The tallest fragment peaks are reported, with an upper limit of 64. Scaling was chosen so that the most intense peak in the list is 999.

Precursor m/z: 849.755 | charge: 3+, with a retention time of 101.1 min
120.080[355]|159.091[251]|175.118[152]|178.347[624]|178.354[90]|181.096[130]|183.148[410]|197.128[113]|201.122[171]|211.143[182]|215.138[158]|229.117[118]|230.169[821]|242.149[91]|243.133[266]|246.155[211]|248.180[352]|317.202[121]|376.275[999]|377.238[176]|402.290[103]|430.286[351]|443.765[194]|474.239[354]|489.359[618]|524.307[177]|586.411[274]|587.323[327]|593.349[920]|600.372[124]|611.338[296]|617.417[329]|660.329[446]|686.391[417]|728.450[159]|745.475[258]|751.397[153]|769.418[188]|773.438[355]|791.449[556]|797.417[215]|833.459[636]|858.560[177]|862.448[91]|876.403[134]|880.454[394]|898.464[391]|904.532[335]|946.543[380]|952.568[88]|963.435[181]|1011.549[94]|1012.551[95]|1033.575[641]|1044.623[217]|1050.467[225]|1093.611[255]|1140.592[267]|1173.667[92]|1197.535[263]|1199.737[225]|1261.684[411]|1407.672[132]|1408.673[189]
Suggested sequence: (+229.16)-FFSWTLEPIFSSSEPTSEAR
Confidence in the match: 0.99
Calculated mass: 2546.2532 Da
Explained intensity: 31%
Backbone bonds with an ion: 14 of 19
Protein match: Ubiquitin-associated domain-containing protein 2 (UBAC2, Q8NBM4)
Protein positions: 213-232
Taxon: Homo sapiens
Precursor neutral mass: 2546.243 Da
Residues whose order the peaks leave open: P8-I9, S13-E14, P15-E18
Peak identities:
120.080[355] imm F|159.091[251] imm W|175.118[152] y1|178.347[624] unassigned|178.354[90] unassigned|181.096[130] unassigned|183.148[410] unassigned|197.128[113] unassigned|201.122[171] unassigned|211.143[182] unassigned|215.138[158] unassigned|229.117[118] unassigned|230.169[821] cleaved tag|242.149[91] unassigned|243.133[266] unassigned|246.155[211] y2|248.180[352] unassigned|317.202[121] unassigned|376.275[999] unassigned|377.238[176] b1|402.290[103] unassigned|430.286[351] unassigned|443.765[194] unassigned|474.239[354] unassigned|489.359[618] unassigned|524.307[177] b2|586.411[274] unassigned|587.323[327] unassigned|593.349[920] unassigned|600.372[124] unassigned|611.338[296] b3|617.417[329] unassigned|660.329[446] y6|686.391[417] unassigned|728.450[159] unassigned|745.475[258] unassigned|751.397[153] unassigned|769.418[188] a4|773.438[355] unassigned|791.449[556] unassigned|797.417[215] b4|833.459[636] unassigned|858.560[177] unassigned|862.448[91] unassigned|876.403[134] y8|880.454[394] b5-H2O|898.464[391] b5|904.532[335] unassigned|946.543[380] unassigned|952.568[88] unassigned|963.435[181] y9|1011.549[94] b6|1012.551[95] b6 isotope|1033.575[641] unassigned|1044.623[217] unassigned|1050.467[225] y10|1093.611[255] unassigned|1140.592[267] b7|1173.667[92] unassigned|1197.535[263] y11|1199.737[225] unassigned|1261.684[411] unassigned|1407.672[132] y13|1408.673[189] y13 isotope

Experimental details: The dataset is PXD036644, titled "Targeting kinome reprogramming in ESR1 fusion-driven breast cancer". The study's record names Homo sapiens and Mus musculus. Experimental condition: material: patient-derived xenograft tumor; clinical group: ER-positive breast cancer; fraction: 04. Proteins were subjected to digestion with trypsin. Instrument: LTQ Orbitrap (fragmentation by HCD).